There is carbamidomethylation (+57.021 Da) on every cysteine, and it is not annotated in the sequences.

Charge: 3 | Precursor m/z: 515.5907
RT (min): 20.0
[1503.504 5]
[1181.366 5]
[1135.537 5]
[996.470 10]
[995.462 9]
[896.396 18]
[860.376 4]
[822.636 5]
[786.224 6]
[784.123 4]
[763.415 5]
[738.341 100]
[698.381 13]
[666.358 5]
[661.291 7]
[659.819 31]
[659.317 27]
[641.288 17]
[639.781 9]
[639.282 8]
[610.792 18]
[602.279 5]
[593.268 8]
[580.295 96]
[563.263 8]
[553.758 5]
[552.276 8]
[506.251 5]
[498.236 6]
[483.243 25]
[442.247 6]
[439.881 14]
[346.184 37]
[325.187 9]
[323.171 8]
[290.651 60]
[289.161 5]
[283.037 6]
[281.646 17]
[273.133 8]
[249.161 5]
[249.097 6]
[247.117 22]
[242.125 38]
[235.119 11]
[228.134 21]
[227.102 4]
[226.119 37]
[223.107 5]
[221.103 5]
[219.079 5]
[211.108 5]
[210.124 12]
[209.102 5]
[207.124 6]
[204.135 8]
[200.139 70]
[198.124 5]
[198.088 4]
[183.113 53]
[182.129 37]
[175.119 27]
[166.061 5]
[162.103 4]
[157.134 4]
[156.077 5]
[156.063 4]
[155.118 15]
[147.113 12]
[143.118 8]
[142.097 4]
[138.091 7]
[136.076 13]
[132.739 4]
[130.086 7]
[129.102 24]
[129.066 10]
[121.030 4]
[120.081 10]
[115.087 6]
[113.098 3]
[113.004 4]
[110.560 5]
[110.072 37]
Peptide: QVPPQVNSDPHGNR
Probability: 99%
Other possibilities: none
Modifications: none
Calculated mass: 1543.7492 Da
Matched intensity: 55%
From protein: DDHD domain containing 2 (DDHD2, A0A671TDT9)
Residues: 466-479
Species: Sparus aurata
Precursor neutral mass: 1543.750 Da
Residues the ladder does not order: Q1-V2, P4-Q5, S8-D9
Identified fragments:
110.07	immonium H
175.12	y(1)
198.12	internal PQ-CO
200.14	a(2)
207.12	internal PH-CO
210.12	b(2)-H2O
211.11	b(2)-NH3
226.12	internal PQ
228.13	b(2)
235.12	internal PH
242.13	y(4) 2+
289.16	y(2)
290.65	y(5) 2+
323.17	internal PPQ
325.19	b(3)
346.18	y(3)
439.88	y(12) 3+
483.24	y(4)
498.24	y(9) 2+
563.26	y(5)-NH3
580.30	y(5)
602.28	y(11)-NH3 2+
610.79	y(11) 2+
641.29	internal PQVNSD
659.32	y(12) 2+
659.82	y(12) 2+ isotope
763.42	b(7)
896.40	y(8)
995.46	y(9)
996.47	y(9) isotope

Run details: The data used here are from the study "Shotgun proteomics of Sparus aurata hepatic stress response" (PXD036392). The sample analysed here came from Sparus aurata. Liver proteins extracted in urea/thiourea/CHAPS, cleaned up, SP3 digestion with Trypsin/LysC; 500 ng peptides on nanoLC (50 cm C18 EASY-Spray) coupled to Q Exactive, positive-mode DDA top-10 HCD, label-free. Enzymatic digestion was performed using trypsin. MS used: Q Exactive.